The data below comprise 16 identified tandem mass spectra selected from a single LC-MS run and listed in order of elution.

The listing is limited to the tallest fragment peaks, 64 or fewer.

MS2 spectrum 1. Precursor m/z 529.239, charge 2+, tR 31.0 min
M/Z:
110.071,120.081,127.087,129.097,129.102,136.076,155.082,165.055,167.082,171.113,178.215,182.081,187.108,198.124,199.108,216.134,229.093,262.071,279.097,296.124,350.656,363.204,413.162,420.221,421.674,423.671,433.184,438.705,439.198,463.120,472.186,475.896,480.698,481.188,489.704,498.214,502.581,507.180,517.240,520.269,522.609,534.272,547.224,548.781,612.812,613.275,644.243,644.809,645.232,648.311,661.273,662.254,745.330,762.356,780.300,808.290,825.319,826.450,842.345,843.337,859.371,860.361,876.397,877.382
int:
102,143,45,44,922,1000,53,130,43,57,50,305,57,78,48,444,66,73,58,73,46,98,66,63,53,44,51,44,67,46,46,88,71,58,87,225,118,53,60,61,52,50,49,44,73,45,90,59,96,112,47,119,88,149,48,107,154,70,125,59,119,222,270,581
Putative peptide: SKFGNNNNY - 99%
Cleavages seen: 7 of 8
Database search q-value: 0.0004
Organism: Homo sapiens
Precursor neutral mass: 1056.463 Da
Annotation:
mz,ion
182.08,y1
296.12,y2
842.35,y7
216.13,b2
363.20,b3
420.22,b4
534.27,b5
648.31,b6
762.36,b7
876.40,b8
438.71,b8++
279.10,y2-NH3
507.18,y4-NH3
825.32,y7-NH3
198.12,b2-H2O
199.11,b2-NH3
517.24,b5-NH3
745.33,b7-NH3
859.37,b8-NH3
229.09,internal NN
433.18,internal FGNN
120.08,imm(F)
136.08,imm(Y)

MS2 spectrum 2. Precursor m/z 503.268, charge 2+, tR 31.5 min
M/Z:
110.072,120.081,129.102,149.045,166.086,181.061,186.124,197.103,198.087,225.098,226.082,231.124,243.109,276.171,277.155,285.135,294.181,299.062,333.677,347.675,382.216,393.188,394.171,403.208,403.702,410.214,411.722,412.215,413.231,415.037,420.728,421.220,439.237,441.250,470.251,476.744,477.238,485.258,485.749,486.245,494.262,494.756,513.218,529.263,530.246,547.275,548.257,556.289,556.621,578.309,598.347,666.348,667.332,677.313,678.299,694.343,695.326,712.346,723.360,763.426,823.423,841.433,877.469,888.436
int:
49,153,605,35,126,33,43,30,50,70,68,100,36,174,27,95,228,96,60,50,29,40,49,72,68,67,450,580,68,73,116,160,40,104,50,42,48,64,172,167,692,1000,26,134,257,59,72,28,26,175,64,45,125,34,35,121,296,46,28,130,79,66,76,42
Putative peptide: QNGKHFKF - 99%
Cleavages seen: 6 of 7
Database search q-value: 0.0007
Organism: Homo sapiens
Precursor neutral mass: 1004.521 Da
Annotation:
mz,ion
166.09,y1
294.18,y2
441.25,y3
578.31,y4
763.43,y6
382.22,y6++
877.47,y7
439.24,y7++
243.11,b2
420.73,b7++
276.17,y2-H2O
277.16,y2-NH3
225.10,b2-H2O
226.08,b2-NH3
410.21,b4-H2O
547.28,b5-H2O
548.26,b5-NH3
694.34,b6-H2O
695.33,b6-NH3
347.68,b6-H2O++
823.42,b7-NH3
411.72,b7-H2O++
412.22,b7-NH3++
494.26,parent-H2O++
494.76,parent-NH3++
186.12,internal GK
285.14,internal HF
413.23,internal KHF
470.25,internal GKHF
110.07,imm(H)
120.08,imm(F)

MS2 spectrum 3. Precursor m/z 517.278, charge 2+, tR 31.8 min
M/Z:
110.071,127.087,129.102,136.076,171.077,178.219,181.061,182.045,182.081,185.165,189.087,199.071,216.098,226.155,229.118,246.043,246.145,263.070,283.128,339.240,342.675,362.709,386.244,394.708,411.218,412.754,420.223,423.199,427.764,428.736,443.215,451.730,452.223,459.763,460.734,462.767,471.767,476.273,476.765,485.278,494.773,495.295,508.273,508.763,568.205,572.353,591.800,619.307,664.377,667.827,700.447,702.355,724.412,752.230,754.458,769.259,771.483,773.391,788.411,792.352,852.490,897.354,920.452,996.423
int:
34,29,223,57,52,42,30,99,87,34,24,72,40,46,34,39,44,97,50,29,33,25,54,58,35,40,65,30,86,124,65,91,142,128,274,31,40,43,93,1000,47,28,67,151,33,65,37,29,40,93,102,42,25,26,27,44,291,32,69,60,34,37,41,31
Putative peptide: DM[Oxidation]AKRVANL - 99%
Cleavages seen: 6 of 8
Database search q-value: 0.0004
Organism: Homo sapiens
Precursor neutral mass: 1032.541 Da
Annotation:
mz,ion
246.15,y2
572.35,y5
700.45,y6
771.48,y7
386.24,y7++
459.76,y8++
263.07,b2
788.41,b7
394.71,b7++
451.73,b8++
229.12,y2-NH3
754.46,y7-NH3
427.76,y8-CH4SO++
199.07,b2-CH4SO
724.41,b7-CH4SO
443.22,b8-NH3++
485.28,parent-CH4SO++
508.27,parent-H2O++
508.76,parent-NH3++

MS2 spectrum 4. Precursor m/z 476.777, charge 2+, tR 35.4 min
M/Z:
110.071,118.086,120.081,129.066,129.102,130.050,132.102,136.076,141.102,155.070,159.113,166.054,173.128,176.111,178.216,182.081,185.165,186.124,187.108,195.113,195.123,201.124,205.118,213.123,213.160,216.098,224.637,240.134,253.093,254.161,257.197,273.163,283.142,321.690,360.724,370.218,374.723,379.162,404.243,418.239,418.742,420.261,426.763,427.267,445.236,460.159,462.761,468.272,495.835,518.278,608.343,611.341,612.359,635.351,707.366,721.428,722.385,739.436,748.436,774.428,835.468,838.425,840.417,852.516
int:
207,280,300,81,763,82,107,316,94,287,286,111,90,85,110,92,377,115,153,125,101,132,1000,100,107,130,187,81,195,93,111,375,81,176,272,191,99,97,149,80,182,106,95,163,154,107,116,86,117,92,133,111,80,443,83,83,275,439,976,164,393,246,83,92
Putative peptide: KKYSGALSV - 98%
Cleavages seen: 5 of 8
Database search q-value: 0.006
Organism: Homo sapiens
Precursor neutral mass: 951.539 Da
Annotation:
mz,ion
118.09,y1
205.12,y2
257.20,b2
420.26,b3
635.35,b6
748.44,b7
374.72,b7++
835.47,b8
418.24,b8++
187.11,y2-H2O
216.10,internal SGA
379.16,internal YSGA
136.08,imm(Y)

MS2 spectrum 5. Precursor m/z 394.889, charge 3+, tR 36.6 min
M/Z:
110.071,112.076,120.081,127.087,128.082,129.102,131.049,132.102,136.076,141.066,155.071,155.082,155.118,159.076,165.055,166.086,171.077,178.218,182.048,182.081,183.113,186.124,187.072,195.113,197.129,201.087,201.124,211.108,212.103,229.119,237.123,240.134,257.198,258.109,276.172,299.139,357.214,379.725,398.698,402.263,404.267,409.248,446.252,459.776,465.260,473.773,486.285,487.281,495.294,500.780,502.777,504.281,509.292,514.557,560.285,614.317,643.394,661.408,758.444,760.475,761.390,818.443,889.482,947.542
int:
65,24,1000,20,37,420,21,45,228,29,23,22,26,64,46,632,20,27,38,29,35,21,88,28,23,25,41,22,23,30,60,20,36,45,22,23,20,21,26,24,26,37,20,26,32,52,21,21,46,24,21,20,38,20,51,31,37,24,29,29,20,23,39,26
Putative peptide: KKFKEVGEAF - 99%
Cleavages seen: 7 of 9
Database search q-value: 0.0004
Organism: Homo sapiens
Precursor neutral mass: 1181.645 Da
Annotation:
mz,ion
166.09,y1
237.12,y2
257.20,b2
129.10,b2++
404.27,b3
661.41,b5
760.48,b6
409.25,b7++
473.77,b8++
509.29,b9++
761.39,y7-H2O
643.39,b5-H2O
465.26,b8-NH3++
500.78,b9-NH3++
159.08,internal GE-CO
187.07,internal GE
201.09,internal EA
201.12,internal EV-CO
211.11,internal EV-H2O
229.12,internal EV
258.11,internal GEA
276.17,internal KF
357.21,internal KEV
504.28,internal FKEV
120.08,imm(F)

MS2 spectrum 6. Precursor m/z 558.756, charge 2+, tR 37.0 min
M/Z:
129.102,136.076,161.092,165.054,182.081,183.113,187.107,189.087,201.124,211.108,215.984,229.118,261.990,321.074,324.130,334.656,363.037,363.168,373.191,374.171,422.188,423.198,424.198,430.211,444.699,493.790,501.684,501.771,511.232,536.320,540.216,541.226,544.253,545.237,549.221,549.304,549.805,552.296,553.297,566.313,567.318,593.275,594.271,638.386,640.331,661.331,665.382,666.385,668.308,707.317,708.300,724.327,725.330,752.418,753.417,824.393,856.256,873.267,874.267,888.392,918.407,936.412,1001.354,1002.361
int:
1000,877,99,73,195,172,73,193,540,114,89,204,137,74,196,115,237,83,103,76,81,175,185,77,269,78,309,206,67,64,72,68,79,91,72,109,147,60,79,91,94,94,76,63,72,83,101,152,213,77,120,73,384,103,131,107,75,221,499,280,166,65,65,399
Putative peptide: EVYGPM[Oxidation]KNY - 98%
Cleavages seen: 4 of 8
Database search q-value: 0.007
Organism: Homo sapiens
Precursor neutral mass: 1115.497 Da
Annotation:
mz,ion
182.08,y1
668.31,y5
334.66,y5++
725.33,y6
363.17,y6++
888.39,y7
444.70,y7++
229.12,b2
661.33,y6-CH4SO
708.30,y6-NH3
824.39,y7-CH4SO
211.11,b2-H2O
374.17,b3-H2O
918.41,b8-NH3
201.12,a2
373.19,internal PM[Oxidation]K
430.21,internal GPM[Oxidation]K
136.08,imm(Y)

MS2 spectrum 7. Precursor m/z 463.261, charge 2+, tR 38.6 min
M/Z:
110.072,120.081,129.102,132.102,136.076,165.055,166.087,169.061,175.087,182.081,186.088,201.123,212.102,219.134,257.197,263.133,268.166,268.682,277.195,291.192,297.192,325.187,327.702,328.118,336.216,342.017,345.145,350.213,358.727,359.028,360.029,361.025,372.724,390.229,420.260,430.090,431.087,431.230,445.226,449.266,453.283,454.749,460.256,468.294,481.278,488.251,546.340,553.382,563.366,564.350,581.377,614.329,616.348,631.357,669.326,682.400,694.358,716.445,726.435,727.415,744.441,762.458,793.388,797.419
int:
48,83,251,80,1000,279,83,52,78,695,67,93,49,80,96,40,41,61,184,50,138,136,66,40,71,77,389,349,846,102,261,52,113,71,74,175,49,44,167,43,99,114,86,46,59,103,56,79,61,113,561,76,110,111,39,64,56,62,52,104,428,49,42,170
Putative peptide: KKGPGLYY - 99%
Cleavages seen: 5 of 7
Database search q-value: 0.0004
Organism: Homo sapiens
Precursor neutral mass: 924.507 Da
Annotation:
mz,ion
182.08,y1
345.15,y2
669.33,y6
797.42,y7
257.20,b2
468.29,b5
581.38,b6
291.19,b6++
744.44,b7
372.72,b7++
297.19,b3-NH3
563.37,b6-H2O
564.35,b6-NH3
726.44,b7-H2O
727.42,b7-NH3
553.38,a6
716.45,a7
454.75,parent-NH3++
212.10,internal GPG
268.17,internal PGL
325.19,internal GPGL
431.23,internal PGLY
136.08,imm(Y)

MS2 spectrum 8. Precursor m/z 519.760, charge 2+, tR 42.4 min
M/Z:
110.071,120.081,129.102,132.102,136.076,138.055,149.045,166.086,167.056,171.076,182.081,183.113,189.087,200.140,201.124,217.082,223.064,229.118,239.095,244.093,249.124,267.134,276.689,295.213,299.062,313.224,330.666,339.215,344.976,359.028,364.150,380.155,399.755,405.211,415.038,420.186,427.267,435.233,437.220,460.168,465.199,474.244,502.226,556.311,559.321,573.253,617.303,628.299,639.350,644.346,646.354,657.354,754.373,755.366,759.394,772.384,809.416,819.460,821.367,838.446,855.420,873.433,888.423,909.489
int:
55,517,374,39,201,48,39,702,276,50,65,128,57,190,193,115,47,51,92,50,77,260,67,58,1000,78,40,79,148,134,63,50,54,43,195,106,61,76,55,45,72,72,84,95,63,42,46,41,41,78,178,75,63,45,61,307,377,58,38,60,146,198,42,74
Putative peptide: AKINETDTF - 99%
Cleavages seen: 7 of 8
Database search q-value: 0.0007
Precursor neutral mass: 1037.505 Da
Annotation:
mz,ion
166.09,y1
267.13,y2
200.14,b2
313.22,b3
427.27,b4
556.31,b5
657.35,b6
772.38,b7
873.43,b8
437.22,b8++
249.12,y2-H2O
364.15,y3-H2O
465.20,y4-H2O
821.37,y7-H2O
183.11,b2-NH3
295.21,b3-H2O
639.35,b6-H2O
754.37,b7-H2O
855.42,b8-H2O
460.17,internal NETD
120.08,imm(F)

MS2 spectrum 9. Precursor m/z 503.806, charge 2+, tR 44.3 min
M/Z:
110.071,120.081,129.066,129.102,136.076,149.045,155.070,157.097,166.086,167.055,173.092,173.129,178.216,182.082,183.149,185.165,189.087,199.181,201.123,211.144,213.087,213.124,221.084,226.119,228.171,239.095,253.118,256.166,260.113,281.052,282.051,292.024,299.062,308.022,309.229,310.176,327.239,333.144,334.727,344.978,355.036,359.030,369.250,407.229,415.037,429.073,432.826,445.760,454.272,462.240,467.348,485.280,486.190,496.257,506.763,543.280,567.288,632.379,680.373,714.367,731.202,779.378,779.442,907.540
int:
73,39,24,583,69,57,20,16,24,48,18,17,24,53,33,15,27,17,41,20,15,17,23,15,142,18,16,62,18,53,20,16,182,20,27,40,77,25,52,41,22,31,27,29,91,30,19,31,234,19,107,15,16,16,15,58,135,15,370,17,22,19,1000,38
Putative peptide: VKVLSRASF - 99%
Cleavages seen: 6 of 8
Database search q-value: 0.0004
Organism: Homo sapiens
Precursor neutral mass: 1005.597 Da
Annotation:
mz,ion
166.09,y1
253.12,y2
567.29,y5
680.37,y6
779.44,y7
907.54,y8
454.27,y8++
228.17,b2
327.24,b3
445.76,y8-NH3++
211.14,b2-NH3
309.23,b3-H2O
173.13,internal LS-CO
201.12,internal LS
120.08,imm(F)

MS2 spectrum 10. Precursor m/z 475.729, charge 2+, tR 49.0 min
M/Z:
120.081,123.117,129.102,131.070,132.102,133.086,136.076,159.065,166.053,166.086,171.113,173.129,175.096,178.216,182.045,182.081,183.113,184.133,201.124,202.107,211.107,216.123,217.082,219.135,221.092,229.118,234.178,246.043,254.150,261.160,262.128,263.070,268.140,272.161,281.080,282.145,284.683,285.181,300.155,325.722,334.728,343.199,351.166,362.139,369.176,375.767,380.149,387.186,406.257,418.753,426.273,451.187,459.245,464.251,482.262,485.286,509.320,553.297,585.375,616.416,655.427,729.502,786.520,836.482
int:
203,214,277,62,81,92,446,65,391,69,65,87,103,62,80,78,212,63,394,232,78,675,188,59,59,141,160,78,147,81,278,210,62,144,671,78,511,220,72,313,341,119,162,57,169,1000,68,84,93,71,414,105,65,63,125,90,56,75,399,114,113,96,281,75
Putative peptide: EVASIAVDM[Oxidation] - 99%
Cleavages seen: 7 of 8
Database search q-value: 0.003
Organism: Homo sapiens
Precursor neutral mass: 949.443 Da
Annotation:
mz,ion
166.05,y1
281.08,y2
380.15,y3
451.19,y4
229.12,b2
300.16,b3
387.19,b4
217.08,y2-CH4SO
263.07,y2-H2O
362.14,y3-H2O
211.11,b2-H2O
282.15,b3-H2O
369.18,b4-H2O
482.26,b5-H2O
553.30,b6-H2O
201.12,a2
272.16,a3
343.20,internal ASIA

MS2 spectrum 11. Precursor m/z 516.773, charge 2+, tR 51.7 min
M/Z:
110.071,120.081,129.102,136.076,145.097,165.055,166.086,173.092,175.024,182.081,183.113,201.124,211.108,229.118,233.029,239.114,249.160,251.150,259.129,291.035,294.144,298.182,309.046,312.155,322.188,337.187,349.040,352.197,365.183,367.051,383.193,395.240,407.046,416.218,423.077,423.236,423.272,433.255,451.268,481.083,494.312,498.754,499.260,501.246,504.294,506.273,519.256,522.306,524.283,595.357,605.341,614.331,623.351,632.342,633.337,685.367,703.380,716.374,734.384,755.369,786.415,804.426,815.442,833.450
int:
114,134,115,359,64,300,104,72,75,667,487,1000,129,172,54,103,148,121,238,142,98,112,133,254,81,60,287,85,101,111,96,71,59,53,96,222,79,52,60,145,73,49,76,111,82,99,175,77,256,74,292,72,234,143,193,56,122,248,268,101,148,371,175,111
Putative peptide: EVTALHTVY - 99%
Cleavages seen: 5 of 8
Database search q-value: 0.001
Organism: Homo sapiens
Precursor neutral mass: 1031.531 Da
Annotation:
mz,ion
182.08,y1
519.26,y4
632.34,y5
703.38,y6
804.43,y7
229.12,b2
501.25,y4-H2O
614.33,y5-H2O
685.37,y6-H2O
786.42,y7-H2O
211.11,b2-H2O
312.16,b3-H2O
383.19,b4-H2O
633.34,b6-H2O
734.38,b7-H2O
833.45,b8-H2O
201.12,a2
145.10,internal TA-CO
173.09,internal TA
239.11,internal HT
251.15,internal LH
322.19,internal ALH
352.20,internal LHT
423.24,internal TALH
451.27,internal LHTV
110.07,imm(H)
136.08,imm(Y)

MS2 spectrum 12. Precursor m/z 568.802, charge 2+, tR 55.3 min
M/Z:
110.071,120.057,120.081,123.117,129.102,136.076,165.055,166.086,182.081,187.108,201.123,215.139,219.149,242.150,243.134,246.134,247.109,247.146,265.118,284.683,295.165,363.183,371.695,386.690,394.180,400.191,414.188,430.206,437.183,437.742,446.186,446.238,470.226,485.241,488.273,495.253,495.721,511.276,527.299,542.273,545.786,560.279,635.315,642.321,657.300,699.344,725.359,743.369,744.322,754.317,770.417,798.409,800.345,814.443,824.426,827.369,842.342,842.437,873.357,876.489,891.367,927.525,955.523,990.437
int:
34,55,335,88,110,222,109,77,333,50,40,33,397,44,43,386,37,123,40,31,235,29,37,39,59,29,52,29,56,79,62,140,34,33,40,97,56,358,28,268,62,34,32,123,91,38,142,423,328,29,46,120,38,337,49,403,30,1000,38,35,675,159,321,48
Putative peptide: RQIEDTVLY - 99%
Cleavages seen: 5 of 8
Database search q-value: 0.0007
Organism: Homo sapiens
Precursor neutral mass: 1135.589 Da
Annotation:
mz,ion
182.08,y1
295.17,y2
527.30,b4
642.32,b5
743.37,b6
842.44,b7
955.52,b8
725.36,b6-H2O
363.18,b6-H2O++
824.43,b7-H2O
814.44,a7
927.53,a8
136.08,imm(Y)
Probably mixed in: FVM[Oxidation]SDYRGF (2+), giving y1 166.09, b2 247.15, b3 394.18, y4 542.27, y5 657.30, y7 891.37, y8 990.44

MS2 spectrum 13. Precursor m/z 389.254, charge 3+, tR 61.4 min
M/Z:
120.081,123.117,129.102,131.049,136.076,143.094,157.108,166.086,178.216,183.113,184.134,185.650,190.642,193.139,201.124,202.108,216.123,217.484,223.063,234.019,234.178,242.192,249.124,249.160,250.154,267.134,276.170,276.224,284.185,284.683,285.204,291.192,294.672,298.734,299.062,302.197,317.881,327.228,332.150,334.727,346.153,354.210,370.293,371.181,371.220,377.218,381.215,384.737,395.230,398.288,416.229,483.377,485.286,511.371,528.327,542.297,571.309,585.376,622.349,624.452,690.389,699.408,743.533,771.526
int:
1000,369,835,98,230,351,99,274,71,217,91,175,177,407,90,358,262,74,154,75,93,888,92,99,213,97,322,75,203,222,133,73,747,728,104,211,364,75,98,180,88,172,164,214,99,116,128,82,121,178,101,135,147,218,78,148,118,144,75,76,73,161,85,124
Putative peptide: RKLLLFKTF - 99%
Cleavages seen: 7 of 8
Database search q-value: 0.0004
Organism: Homo sapiens
Precursor neutral mass: 1164.740 Da
Annotation:
mz,ion
166.09,y1
267.13,y2
395.23,y3
542.30,y4
384.74,y6++
285.20,b2
398.29,b3
511.37,b4
624.45,b5
771.53,b6
249.12,y2-H2O
377.22,y3-H2O
190.64,b3-H2O++
370.29,a3
483.38,a4
743.53,a6
120.08,imm(F)

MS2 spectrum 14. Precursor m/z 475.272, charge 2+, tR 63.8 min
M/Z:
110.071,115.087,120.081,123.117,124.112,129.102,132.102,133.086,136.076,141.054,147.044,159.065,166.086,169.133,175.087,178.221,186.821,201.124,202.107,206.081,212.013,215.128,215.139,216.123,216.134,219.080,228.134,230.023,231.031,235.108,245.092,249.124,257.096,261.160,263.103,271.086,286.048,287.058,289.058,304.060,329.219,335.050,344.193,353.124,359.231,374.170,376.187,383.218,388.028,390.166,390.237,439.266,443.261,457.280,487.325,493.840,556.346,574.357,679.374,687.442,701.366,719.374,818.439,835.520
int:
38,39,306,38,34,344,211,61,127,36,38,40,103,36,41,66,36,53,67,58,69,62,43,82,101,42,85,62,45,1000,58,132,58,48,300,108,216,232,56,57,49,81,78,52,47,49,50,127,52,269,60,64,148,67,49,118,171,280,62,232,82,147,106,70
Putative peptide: DFISKQVL - 99%
Cleavages seen: 6 of 7
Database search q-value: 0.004
Organism: Homo sapiens
Precursor neutral mass: 948.529 Da
Annotation:
mz,ion
132.10,y1
359.23,y3
487.33,y4
574.36,y5
687.44,y6
263.10,b2
376.19,b3
719.37,b6
818.44,b7
556.35,y5-H2O
245.09,b2-H2O
701.37,b6-H2O
235.11,a2
201.12,internal IS
216.13,internal SK
228.13,internal QV
261.16,internal FI
329.22,internal ISK
344.19,internal SKQ
443.26,internal SKQV
457.28,internal ISKQ
120.08,imm(F)

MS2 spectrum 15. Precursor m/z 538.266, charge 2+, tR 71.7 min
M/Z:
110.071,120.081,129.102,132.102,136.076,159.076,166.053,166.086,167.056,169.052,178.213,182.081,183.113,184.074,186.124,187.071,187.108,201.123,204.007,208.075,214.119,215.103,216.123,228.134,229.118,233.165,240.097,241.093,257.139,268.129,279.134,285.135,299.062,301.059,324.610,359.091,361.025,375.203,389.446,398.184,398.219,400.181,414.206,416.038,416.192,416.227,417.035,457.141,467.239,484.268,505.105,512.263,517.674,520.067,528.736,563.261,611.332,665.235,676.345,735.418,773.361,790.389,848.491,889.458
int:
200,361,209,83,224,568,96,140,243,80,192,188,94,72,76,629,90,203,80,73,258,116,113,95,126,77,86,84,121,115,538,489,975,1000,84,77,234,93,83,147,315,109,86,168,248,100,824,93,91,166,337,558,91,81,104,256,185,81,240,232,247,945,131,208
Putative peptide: DAVNIFHPY - 99%
Cleavages seen: 7 of 8
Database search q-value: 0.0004
Organism: Homo sapiens
Precursor neutral mass: 1074.517 Da
Annotation:
mz,ion
182.08,y1
279.13,y2
416.19,y3
563.26,y4
676.35,y5
790.39,y6
889.46,y7
187.07,b2
400.18,b4
398.18,y3-H2O
773.36,y6-NH3
268.13,b3-H2O
159.08,a2
375.20,internal NIF
398.22,internal IFH
512.26,internal NIFH
110.07,imm(H)
120.08,imm(F)
136.08,imm(Y)

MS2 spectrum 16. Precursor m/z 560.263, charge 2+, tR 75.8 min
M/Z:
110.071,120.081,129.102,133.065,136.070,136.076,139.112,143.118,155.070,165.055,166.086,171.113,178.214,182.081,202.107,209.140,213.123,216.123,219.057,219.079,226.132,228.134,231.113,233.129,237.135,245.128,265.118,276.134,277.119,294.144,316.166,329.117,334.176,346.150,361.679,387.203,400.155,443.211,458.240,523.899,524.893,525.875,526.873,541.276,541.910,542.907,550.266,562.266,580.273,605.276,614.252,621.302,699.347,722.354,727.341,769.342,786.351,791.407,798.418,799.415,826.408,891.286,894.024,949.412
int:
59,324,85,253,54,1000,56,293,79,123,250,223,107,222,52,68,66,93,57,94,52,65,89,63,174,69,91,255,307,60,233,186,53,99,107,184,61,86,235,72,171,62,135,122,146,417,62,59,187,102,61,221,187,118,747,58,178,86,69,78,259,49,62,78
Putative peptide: AVYPFAAAM[Oxidation]Y - 99%
Cleavages seen: 5 of 9
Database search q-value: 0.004
Organism: Homo sapiens
Precursor neutral mass: 1118.511 Da
Annotation:
mz,ion
182.08,y1
329.12,y2
400.16,y3
786.35,y7
949.41,y8
171.11,b2
334.18,b3
791.41,b8
265.12,y2-CH4SO
722.35,y7-CH4SO
316.17,b3-H2O
143.12,a2
387.20,internal PFAA
458.24,internal PFAAA
605.28,internal PFAAAM[Oxidation]
120.08,imm(F)
136.08,imm(Y)

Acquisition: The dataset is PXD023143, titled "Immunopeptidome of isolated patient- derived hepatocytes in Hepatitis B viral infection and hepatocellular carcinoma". This sample is of Homo sapiens origin. Sample conditions: extract: HLA-I bound peptides (immunoprecipitation). The peptides were measured without protease digestion. The spectra come from Orbitrap Fusion Lumos, and fragmentation was by HCD.